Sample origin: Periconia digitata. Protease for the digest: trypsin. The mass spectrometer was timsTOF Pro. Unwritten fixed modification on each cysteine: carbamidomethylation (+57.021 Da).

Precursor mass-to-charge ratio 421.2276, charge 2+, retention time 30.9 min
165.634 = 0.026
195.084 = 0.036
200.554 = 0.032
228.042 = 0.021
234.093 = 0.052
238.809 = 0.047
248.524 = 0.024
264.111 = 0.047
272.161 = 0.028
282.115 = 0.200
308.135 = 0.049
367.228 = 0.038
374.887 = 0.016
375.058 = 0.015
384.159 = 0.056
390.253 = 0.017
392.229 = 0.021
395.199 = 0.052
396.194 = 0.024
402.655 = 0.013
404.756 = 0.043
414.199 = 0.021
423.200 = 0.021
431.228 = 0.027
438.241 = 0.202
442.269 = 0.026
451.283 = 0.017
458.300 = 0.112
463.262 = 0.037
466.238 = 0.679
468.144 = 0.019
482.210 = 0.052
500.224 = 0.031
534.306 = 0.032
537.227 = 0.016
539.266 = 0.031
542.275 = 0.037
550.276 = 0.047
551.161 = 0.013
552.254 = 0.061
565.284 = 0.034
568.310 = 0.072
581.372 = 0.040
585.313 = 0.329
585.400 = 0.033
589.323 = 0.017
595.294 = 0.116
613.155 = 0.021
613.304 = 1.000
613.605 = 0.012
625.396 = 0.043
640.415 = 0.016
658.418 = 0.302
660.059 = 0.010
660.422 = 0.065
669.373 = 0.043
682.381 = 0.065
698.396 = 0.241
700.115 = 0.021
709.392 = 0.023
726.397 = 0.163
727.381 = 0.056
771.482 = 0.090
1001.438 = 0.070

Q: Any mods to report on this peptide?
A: No, there is none to report.

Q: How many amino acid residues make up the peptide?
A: Residues: 8.

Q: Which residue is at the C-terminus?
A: Proline (P).

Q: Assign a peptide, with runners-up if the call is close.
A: HGSLAFLP
Confidence: very likely, 95%

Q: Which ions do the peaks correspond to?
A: {"195.084": "b2", "264.111": "b3-H2O", "282.115": "b3", "395.199": "b4", "438.241": "a5", "466.238": "b5", "595.294": "b6-H2O", "613.304": "b6", "698.396": "a7", "726.397": "b7"}

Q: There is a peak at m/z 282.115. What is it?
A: You are looking at b3 at m/z 282.115, which corresponds to the first 3 residues (HGS), charge 1+.